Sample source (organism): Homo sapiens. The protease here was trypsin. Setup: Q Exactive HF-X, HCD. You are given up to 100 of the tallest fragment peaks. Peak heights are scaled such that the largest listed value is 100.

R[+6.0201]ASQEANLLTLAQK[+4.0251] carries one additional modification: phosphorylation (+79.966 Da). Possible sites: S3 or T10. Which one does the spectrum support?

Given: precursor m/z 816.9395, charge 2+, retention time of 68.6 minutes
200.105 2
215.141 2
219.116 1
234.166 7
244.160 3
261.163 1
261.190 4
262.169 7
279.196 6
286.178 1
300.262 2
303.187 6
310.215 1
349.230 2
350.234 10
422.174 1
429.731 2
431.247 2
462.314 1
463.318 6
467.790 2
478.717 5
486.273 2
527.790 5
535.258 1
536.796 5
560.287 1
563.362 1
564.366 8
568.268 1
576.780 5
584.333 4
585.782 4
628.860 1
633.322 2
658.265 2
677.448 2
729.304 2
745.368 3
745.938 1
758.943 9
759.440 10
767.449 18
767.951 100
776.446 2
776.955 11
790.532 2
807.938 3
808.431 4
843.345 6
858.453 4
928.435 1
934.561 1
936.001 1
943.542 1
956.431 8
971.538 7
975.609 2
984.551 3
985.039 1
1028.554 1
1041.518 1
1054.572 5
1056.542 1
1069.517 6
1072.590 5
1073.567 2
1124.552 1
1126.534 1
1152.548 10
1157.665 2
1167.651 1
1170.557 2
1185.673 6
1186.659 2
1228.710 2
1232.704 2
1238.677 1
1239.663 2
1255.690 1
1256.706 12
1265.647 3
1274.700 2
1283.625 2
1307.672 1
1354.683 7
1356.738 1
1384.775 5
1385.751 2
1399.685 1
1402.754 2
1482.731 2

The assignment to S3 agrees with y(5) at 564.366, b(7) at 843.345 and b(8) at 956.431, while the assignment to T10 does not. Position of the modification: S3. Written out: R[+6.0201]AS[+79.9663]QEANLLTLAQK[+4.0251].

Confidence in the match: 0.99
Fragment assignments: internal-AQ 200.105 | internal-LT 215.141 | b(2) 234.166 | y(2)-NH3 262.169 | y(2) 279.196 | internal-TLA 286.178 | b(3)-H3PO4 303.187 | y(3) 350.234 | b(7)++ 422.174 | b(8)-H3PO4++ 429.731 | b(4)-H3PO4 431.247 | y(4) 463.318 | b(8)++ 478.717 | b(9)-H3PO4++ 486.273 | b(9)++ 535.258 | b(10)-H3PO4++ 536.796 | b(5)-H3PO4 560.287 | y(5) 564.366 | b(10)-H2O++ 576.780 | b(10)++ 585.782 | b(12)-H3PO4++ 628.860 | b(11)-H2O++ 633.322 | b(5) 658.265 | y(6) 677.448 | b(6) 729.304 | b(7)-H3PO4 745.368 | parent-H3PO4++ 767.951 | y(7) 790.532 | parent-H2O++ 807.938 | parent-NH3++ 808.431 | b(7) 843.345 | b(8)-H3PO4 858.453 | a(8) 928.435 | b(8) 956.431 | b(9)-H3PO4 971.538 | y(9) 975.609 | a(9) 1041.518 | b(9) 1069.517 | b(10)-H3PO4 1072.590 | b(10)-H2O 1152.548 | b(10) 1170.557 | b(11)-H3PO4 1185.673 | y(11) 1232.704 | b(12)-H3PO4 1256.706 | b(11)-H2O 1265.647 | b(11) 1283.625 | b(12) 1354.683 | b(13)-H3PO4 1384.775 | b(13) 1482.731